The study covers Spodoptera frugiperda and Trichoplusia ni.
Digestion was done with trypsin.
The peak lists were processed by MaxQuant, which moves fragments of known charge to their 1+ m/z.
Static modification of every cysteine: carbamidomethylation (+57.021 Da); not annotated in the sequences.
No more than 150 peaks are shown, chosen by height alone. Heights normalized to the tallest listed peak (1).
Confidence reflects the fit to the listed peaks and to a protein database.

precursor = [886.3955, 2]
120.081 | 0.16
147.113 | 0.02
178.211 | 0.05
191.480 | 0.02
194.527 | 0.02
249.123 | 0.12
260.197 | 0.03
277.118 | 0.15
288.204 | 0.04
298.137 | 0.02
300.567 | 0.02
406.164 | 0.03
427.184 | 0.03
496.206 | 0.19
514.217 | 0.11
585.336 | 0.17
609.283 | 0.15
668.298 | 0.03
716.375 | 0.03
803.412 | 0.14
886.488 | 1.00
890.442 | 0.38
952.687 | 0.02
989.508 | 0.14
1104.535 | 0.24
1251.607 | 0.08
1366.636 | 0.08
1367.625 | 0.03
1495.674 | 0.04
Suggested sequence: FEEDFDVSSMPAELR [0.99]
Chemical formula: C77H114N18O28S | Monoisotopic mass: 1770.7771 Da | Precursor error: -0.3 ppm | Share of listed intensity explained: 51% | Cleavages seen: 10 of 14 | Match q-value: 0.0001 | From protein: Trimethylguanosine synthase (LOC113497567, A0A7E5VXW6) | Protein positions: 728-742 | Protein's organism: Trichoplusia ni | Neutral mass: 1770.776 Da
Marked peaks: {"890.442": "y8+", "1104.535": "y10+", "585.336": "y5+", "120.081": "F immonium", "277.118": "b2+", "803.412": "y7+", "989.508": "y9+", "249.123": "a2+", "1251.607": "y11+", "1366.636": "y12+", "1495.674": "y13+", "288.204": "y2+", "406.164": "b3+", "716.375": "y6+"}